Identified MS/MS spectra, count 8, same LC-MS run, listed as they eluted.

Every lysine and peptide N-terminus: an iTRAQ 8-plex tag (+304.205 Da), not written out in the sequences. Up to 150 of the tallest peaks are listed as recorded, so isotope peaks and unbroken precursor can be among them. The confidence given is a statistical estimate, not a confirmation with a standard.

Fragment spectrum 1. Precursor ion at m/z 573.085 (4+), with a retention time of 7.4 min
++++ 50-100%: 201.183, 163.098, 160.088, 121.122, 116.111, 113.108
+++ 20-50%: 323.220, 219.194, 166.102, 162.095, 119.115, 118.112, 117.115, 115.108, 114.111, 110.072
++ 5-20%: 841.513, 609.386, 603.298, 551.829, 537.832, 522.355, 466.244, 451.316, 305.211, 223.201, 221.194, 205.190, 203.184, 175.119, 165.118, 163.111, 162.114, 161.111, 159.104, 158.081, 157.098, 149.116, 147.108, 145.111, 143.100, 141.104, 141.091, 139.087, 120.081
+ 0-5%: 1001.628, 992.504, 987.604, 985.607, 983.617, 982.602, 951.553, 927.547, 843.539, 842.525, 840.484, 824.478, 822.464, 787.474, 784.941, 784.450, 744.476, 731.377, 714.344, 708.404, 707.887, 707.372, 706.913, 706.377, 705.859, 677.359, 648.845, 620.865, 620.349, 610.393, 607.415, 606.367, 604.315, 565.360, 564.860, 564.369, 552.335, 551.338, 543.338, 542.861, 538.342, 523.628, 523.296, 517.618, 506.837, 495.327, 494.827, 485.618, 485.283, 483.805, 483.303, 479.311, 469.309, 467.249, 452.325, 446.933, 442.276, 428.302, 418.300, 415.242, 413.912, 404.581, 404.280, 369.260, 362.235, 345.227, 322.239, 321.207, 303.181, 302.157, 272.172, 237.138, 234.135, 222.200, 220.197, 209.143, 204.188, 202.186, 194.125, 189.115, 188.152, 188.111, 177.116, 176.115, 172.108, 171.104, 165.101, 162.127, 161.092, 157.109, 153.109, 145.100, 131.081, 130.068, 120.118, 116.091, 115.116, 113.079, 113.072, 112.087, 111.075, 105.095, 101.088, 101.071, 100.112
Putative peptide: KNNHHVDNISAK, 90%
What each peak is:
  110.072 immonium H
  111.075 immonium H M+1
  113.108 tag reporter
  114.111 tag reporter
  115.108 tag reporter
  115.116 tag reporter
  116.111 tag reporter
  117.115 tag reporter
  118.112 tag reporter
  119.115 tag reporter
  120.118 tag reporter
  121.122 tag reporter
  305.211 cleaved tag
  369.260 b1++
  413.912 b5+++
  446.933 b6+++
  451.316 y1
  483.303 b3++
  483.805 b3++ M+1
  485.283 b7+++
  485.618 b7+++ M+1
  522.355 y2
  523.296 b8+++
  523.628 b8+++ M+1
  551.829 b4++
  552.335 b4++ M+1
  609.386 y3
  610.393 y3 M+1
  951.553 y6

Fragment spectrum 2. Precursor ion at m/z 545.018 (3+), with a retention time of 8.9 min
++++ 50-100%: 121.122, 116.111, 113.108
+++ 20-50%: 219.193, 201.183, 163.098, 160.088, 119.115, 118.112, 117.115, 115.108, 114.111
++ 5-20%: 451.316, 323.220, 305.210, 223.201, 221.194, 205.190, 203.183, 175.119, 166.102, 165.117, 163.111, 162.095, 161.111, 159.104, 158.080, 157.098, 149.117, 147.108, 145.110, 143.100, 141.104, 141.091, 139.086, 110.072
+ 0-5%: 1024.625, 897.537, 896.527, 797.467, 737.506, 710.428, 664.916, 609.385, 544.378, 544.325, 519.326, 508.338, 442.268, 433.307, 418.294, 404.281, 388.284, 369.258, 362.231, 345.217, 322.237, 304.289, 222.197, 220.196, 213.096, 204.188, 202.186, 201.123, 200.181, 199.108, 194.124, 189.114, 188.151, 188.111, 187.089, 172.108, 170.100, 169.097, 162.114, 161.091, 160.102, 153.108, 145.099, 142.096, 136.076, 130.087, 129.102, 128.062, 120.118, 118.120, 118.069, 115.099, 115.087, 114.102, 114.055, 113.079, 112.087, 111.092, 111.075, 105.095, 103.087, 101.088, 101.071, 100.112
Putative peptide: KVSTTGK, 90%
What each peak is:
  113.108 tag reporter
  114.102 tag reporter
  114.111 tag reporter
  115.108 tag reporter
  116.111 tag reporter
  117.115 tag reporter
  118.112 tag reporter
  118.120 tag reporter
  119.115 tag reporter
  120.118 tag reporter
  121.122 tag reporter
  305.210 cleaved tag
  369.258 b1++
  433.307 y1-H2O
  451.316 y1
  508.338 y2
  609.385 y3
  710.428 y4
  737.506 b1
  797.467 y5
  896.527 y6
  897.537 y6 M+1

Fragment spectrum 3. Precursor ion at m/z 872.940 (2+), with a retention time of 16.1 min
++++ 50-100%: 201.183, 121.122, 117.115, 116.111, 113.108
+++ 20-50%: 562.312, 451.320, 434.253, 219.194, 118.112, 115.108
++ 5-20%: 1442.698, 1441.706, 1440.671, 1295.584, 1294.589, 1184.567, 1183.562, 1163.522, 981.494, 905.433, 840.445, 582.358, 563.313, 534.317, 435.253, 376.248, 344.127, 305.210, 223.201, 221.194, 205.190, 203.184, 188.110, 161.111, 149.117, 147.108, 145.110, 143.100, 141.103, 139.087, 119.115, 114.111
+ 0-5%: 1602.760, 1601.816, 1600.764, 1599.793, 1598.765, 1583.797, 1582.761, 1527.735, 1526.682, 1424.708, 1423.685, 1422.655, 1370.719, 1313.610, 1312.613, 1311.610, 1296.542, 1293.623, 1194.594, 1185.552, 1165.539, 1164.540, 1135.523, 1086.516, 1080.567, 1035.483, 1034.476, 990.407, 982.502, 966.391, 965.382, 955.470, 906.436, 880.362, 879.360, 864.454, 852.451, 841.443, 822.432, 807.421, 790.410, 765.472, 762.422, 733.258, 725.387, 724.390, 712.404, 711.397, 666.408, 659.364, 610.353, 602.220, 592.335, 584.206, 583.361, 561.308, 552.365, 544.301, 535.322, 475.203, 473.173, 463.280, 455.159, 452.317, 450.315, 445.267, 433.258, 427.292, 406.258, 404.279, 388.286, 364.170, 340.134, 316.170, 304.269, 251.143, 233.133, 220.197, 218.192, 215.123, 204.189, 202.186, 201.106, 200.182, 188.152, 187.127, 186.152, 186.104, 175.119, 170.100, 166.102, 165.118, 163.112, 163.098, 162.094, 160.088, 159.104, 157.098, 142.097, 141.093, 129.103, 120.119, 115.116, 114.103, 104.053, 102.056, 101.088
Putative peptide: EQPMDEEMK, 99%
What each peak is:
  102.056 immonium E
  104.053 immonium M
  113.108 tag reporter
  114.103 tag reporter
  114.111 tag reporter
  115.108 tag reporter
  115.116 tag reporter
  116.111 tag reporter
  117.115 tag reporter
  118.112 tag reporter
  119.115 tag reporter
  120.119 tag reporter
  121.122 tag reporter
  305.210 cleaved tag
  344.127 int. PMD
  406.258 a1
  434.253 b1
  435.253 b1 M+1
  451.320 y1
  473.173 int. PMDE
  534.317 a2
  535.322 a2 M+1
  544.301 b2-H2O
  562.312 b2
  563.313 b2 M+1
  582.358 y2
  583.361 y2 M+1
  659.364 b3
  711.397 y3
  712.404 y3 M+1
  790.410 b4
  822.432 y4-H2O
  840.445 y4
  841.443 y4 M+1
  905.433 b5
  906.436 b5 M+1
  955.470 y5
  1034.476 b6
  1035.483 b6 M+1
  1086.516 y6
  1135.523 a7
  1163.522 b7
  1183.562 y7
  1184.567 y7 M+1
  1293.623 y8-H2O
  1294.589 y8-NH3
  1295.584 y8-NH3 M+1
  1311.610 y8
  1312.613 y8 M+1
  1313.610 y8 M+2

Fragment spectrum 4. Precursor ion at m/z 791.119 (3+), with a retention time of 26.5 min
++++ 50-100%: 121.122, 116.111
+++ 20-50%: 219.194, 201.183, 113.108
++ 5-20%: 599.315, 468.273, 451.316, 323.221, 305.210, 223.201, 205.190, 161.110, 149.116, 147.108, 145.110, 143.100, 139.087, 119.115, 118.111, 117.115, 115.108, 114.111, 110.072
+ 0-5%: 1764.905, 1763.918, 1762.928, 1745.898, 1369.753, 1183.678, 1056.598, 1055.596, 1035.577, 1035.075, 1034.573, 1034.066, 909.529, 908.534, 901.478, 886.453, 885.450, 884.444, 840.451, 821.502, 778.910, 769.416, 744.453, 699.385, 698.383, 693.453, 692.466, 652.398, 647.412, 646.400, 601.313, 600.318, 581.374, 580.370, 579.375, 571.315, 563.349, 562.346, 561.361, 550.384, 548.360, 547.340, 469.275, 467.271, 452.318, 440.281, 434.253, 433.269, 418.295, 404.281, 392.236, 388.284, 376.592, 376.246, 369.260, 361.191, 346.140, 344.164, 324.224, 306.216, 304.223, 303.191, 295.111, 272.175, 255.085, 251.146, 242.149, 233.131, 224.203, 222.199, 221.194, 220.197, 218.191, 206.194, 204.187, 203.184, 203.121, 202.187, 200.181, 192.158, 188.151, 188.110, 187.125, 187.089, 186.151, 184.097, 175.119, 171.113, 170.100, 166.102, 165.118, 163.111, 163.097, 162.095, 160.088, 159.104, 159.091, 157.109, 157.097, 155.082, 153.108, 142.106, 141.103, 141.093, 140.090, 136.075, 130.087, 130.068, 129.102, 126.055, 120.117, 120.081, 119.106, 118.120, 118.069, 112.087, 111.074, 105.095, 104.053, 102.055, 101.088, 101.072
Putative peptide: YMVADKFSELQK, 99%
What each peak is:
  101.072 immonium Q
  102.055 immonium E
  104.053 immonium M
  113.108 tag reporter
  114.111 tag reporter
  115.108 tag reporter
  116.111 tag reporter
  117.115 tag reporter
  118.111 tag reporter
  118.120 tag reporter
  119.106 tag reporter
  119.115 tag reporter
  120.117 tag reporter
  121.122 tag reporter
  136.075 immonium Y
  305.210 cleaved tag
  306.216 cleaved tag M+1
  440.281 a1
  451.316 y1
  452.318 y1 M+1
  468.273 b1
  469.275 b1 M+1
  561.361 y2-H2O
  562.346 y2-NH3
  563.349 y2-NH3 M+1
  571.315 a2
  579.375 y2
  599.315 b2
  600.318 b2 M+1
  692.466 y3
  698.383 b3
  699.385 b3 M+1
  744.453 y7++
  769.416 b4
  821.502 y4
  840.451 b9++
  884.444 b5
  885.450 b5 M+1
  886.453 b5 M+2
  908.534 y5
  909.529 y5 M+1
  1055.596 y6
  1056.598 y6 M+1

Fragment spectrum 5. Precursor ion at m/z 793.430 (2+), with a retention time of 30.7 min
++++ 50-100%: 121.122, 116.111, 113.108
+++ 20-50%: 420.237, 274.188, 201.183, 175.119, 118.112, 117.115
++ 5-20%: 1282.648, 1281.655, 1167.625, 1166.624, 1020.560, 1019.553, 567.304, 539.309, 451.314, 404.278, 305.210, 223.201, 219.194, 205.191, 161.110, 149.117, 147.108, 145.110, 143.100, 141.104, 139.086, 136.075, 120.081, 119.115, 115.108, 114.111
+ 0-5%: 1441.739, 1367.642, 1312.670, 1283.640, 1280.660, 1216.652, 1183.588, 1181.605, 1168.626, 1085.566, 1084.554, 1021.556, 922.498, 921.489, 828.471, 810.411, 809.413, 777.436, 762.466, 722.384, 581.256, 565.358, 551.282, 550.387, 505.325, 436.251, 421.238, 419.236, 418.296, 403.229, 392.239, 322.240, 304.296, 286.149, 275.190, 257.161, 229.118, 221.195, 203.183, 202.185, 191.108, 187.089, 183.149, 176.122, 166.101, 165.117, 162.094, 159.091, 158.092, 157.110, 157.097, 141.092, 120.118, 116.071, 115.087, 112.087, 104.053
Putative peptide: DFPLSGYVEVR, 99%
What each peak is:
  112.087 immonium R-NH3
  113.108 tag reporter
  114.111 tag reporter
  115.108 tag reporter
  116.111 tag reporter
  117.115 tag reporter
  118.112 tag reporter
  119.115 tag reporter
  120.118 tag reporter
  121.122 tag reporter
  136.075 immonium Y
  157.110 y1-H2O
  158.092 y1-NH3
  175.119 y1
  176.122 y1 M+1
  229.118 int. VE
  257.161 y2-NH3
  274.188 y2
  275.190 y2 M+1
  305.210 cleaved tag
  392.239 a1
  403.229 y3
  420.237 b1
  421.238 b1 M+1
  539.309 a2
  567.304 b2
  722.384 y6
  777.436 b4
  809.413 y7
  810.411 y7 M+1
  921.489 b6
  922.498 b6 M+1
  1019.553 y9
  1020.560 y9 M+1
  1021.556 y9 M+2
  1084.554 b7
  1166.624 y10
  1167.625 y10 M+1
  1168.626 y10 M+2
  1312.670 b9

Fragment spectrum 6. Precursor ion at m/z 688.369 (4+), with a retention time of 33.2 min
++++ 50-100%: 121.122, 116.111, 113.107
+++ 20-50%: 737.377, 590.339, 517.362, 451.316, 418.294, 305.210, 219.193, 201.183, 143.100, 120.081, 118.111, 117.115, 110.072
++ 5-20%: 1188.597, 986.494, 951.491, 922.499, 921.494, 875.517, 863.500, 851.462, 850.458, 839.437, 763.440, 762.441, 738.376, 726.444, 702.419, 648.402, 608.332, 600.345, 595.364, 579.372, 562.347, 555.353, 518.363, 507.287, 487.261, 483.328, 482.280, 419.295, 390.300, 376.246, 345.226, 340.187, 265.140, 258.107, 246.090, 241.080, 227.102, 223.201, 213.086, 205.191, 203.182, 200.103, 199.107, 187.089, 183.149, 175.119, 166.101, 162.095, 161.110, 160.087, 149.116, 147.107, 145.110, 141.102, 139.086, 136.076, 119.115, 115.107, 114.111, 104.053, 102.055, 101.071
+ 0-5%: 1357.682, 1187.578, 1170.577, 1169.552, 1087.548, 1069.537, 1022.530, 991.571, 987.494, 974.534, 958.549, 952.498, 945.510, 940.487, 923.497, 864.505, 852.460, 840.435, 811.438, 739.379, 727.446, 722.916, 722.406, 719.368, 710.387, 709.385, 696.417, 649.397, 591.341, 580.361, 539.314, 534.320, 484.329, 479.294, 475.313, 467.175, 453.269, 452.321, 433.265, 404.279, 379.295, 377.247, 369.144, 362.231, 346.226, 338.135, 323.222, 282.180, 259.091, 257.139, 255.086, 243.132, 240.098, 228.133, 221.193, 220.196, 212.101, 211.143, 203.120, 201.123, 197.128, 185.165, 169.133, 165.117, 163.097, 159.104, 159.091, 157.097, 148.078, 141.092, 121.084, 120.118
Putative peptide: AMTELAQEEPELLQHFQK, 99%
What each peak is:
  101.071 immonium Q
  102.055 immonium E
  104.053 immonium M
  110.072 immonium H
  113.107 tag reporter
  114.111 tag reporter
  115.107 tag reporter
  116.111 tag reporter
  117.115 tag reporter
  118.111 tag reporter
  119.115 tag reporter
  120.118 tag reporter
  121.122 tag reporter
  305.210 cleaved tag
  340.187 int. PEL
  376.246 b1
  377.247 b1 M+1
  451.316 y1
  452.321 y1 M+1
  453.269 int. PELL
  479.294 a2
  507.287 b2
  562.347 y2-NH3
  579.372 y2
  608.332 b3
  709.385 a4
  719.368 b4-H2O
  722.406 y9++
  726.444 y3
  727.446 y3 M+1
  737.377 b4
  738.376 b4 M+1
  739.379 b4 M+2
  850.458 b5
  851.462 b5 M+1
  852.460 b5 M+2
  863.500 y4
  864.505 y4 M+1
  921.494 b6
  922.499 b6 M+1
  923.497 b6 M+2
  974.534 y5-NH3

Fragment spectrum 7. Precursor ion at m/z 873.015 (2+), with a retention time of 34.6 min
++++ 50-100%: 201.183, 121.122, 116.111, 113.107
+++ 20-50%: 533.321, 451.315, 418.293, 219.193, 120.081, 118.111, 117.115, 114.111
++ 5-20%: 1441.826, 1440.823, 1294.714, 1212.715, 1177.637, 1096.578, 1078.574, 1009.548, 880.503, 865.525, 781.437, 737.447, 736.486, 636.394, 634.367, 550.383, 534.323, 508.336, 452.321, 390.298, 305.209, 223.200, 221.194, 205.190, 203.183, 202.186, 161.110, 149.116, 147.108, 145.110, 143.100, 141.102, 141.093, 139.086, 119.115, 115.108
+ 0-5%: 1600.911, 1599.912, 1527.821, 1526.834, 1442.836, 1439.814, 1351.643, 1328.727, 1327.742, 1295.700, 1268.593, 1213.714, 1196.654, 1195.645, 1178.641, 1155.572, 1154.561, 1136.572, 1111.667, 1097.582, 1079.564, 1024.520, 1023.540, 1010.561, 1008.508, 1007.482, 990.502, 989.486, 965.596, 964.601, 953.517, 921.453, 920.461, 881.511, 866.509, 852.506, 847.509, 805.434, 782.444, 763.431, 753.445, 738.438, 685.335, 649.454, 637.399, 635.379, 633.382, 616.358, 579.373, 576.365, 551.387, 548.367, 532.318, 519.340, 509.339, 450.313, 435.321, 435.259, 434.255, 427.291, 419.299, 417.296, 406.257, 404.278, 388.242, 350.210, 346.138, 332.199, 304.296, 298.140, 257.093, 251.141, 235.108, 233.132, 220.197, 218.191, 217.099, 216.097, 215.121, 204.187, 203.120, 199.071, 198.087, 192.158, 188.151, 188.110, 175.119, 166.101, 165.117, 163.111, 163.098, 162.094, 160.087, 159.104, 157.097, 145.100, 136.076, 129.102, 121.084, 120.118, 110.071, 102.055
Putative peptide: LDTFVESVVK, 99%
What each peak is:
  102.055 immonium E
  113.107 tag reporter
  114.111 tag reporter
  115.108 tag reporter
  116.111 tag reporter
  117.115 tag reporter
  118.111 tag reporter
  119.115 tag reporter
  120.118 tag reporter
  121.122 tag reporter
  305.209 cleaved tag
  390.298 a1
  418.293 b1
  419.299 b1 M+1
  451.315 y1
  452.321 y1 M+1
  533.321 b2
  534.323 b2 M+1
  550.383 y2
  551.387 y2 M+1
  616.358 b3-H2O
  634.367 b3
  649.454 y3
  736.486 y4
  753.445 a4
  763.431 b4-H2O
  781.437 b4
  782.444 b4 M+1
  847.509 y5-H2O
  852.506 a5
  865.525 y5
  880.503 b5
  881.511 b5 M+1
  964.601 y6
  965.596 y6 M+1
  1009.548 b6
  1078.574 b7-H2O
  1096.578 b7
  1097.582 b7 M+1
  1111.667 y7
  1177.637 b8-H2O
  1178.641 b8-H2O M+1
  1195.645 b8
  1196.654 b8 M+1
  1212.715 y8
  1213.714 y8 M+1
  1294.714 b9
  1327.742 y9

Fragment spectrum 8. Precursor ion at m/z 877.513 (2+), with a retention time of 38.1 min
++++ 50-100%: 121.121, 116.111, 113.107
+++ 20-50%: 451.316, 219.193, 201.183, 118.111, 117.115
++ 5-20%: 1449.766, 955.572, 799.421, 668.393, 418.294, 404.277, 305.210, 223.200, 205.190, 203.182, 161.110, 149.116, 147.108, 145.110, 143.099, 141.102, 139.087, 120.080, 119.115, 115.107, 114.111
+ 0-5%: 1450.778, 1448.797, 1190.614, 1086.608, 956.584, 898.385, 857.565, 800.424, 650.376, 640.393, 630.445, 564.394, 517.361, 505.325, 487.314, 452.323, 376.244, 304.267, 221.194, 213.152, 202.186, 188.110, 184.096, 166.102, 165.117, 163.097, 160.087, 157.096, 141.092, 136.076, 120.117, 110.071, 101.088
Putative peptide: LSYMPFFIK, 99%
What each peak is:
  113.107 tag reporter
  114.111 tag reporter
  115.107 tag reporter
  116.111 tag reporter
  117.115 tag reporter
  118.111 tag reporter
  119.115 tag reporter
  120.117 tag reporter
  121.121 tag reporter
  136.076 immonium Y
  305.210 cleaved tag
  418.294 b1
  451.316 y1
  452.323 y1 M+1
  487.314 b2-H2O
  505.325 b2
  564.394 y2
  640.393 a3
  650.376 b3-H2O
  668.393 b3
  799.421 b4
  800.424 b4 M+1
  1190.614 b7

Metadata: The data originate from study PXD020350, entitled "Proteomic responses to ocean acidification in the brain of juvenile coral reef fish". Sample source (organism): Acanthochromis polyacanthus. Recorded for this sample: material: whole brain; time: juvenile, 5 weeks old; extract: protein, tryptic peptides, SCX fractionated; mixed channels: control and elevated CO2 (short-term, long-term, inter-generational) for sensitive and tolerant parental phenotypes. Digested with trypsin. The peptides were measured on Q Exactive HF.